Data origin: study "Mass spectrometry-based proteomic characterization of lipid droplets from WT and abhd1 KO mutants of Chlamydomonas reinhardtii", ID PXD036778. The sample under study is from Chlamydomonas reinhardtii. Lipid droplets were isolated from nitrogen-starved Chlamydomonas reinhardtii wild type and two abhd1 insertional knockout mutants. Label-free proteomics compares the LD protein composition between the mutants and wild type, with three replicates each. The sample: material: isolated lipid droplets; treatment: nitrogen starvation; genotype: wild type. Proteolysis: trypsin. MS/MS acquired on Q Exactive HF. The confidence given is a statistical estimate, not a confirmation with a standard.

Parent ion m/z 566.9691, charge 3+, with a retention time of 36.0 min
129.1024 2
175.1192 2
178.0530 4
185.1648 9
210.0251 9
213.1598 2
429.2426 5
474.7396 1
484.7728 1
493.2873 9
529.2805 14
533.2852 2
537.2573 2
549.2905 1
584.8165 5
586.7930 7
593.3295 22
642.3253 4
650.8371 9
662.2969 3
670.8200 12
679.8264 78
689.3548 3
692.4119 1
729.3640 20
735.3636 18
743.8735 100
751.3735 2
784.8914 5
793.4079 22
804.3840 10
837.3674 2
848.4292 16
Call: LVGEDAEHRELFRK
Match probability: 90%
PTMs: none
Calculated monoisotopic mass: 1697.8849 Da
Error: +0.3 ppm
Matched intensity: 52%
Backbone bonds with an ion: 6 of 13
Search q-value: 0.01
Source protein: ABC transporter domain-containing protein (CHLRE_15g637761v5, A0A2K3CWL4)
Residues: 439-452
Stretches of unproven order: G3-E4, A6-E7, H8-R9, E10-K14
Peak identities: 692.41 -> y5, 493.29 -> y7^2+, 593.33 -> y9^2+, 650.84 -> y10^2+, 743.87 -> y12^2+, 793.41 -> y13^2+, 213.16 -> b2, 129.10 -> y1-H2O, 484.77 -> y7-NH3^2+, 549.29 -> y8-NH3^2+, 584.82 -> y9-NH3^2+, 642.33 -> y10-NH3^2+, 735.36 -> y12-NH3^2+, 784.89 -> y13-NH3^2+, 185.16 -> a2